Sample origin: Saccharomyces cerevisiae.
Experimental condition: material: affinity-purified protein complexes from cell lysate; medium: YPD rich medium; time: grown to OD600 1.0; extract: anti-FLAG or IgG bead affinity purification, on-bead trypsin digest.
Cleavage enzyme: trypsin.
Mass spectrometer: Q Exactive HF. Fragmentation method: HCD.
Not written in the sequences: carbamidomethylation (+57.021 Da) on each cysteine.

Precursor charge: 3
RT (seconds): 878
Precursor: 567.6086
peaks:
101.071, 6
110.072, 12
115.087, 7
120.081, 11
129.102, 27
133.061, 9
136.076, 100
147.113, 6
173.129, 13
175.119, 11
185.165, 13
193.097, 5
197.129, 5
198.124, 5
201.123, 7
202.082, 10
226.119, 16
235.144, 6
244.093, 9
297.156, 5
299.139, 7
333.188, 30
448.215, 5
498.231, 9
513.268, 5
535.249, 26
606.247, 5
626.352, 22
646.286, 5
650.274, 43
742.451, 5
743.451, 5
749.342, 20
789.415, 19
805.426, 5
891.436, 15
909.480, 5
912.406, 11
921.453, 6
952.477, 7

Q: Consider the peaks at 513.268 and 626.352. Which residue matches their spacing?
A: That is a gap of 113.084, so it matches leucine or isoleucine (L/I) (residue mass 113.084).

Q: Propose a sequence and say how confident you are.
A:
- KEGPTIYYVDSDGTR, secure

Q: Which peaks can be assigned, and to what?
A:
ion	m/z
immonium Y	136.08
y1	175.12
b3-H2O	297.16
y3	333.19
y4	448.22
b5	513.27
y5	535.25
b6	626.35
y6	650.27
y7	749.34
b7	789.42
y8	912.41
b8	952.48

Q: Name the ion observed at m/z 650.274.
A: m/z 650.274 represents y6, namely the last 6 residues (DSDGTR), charge 1+.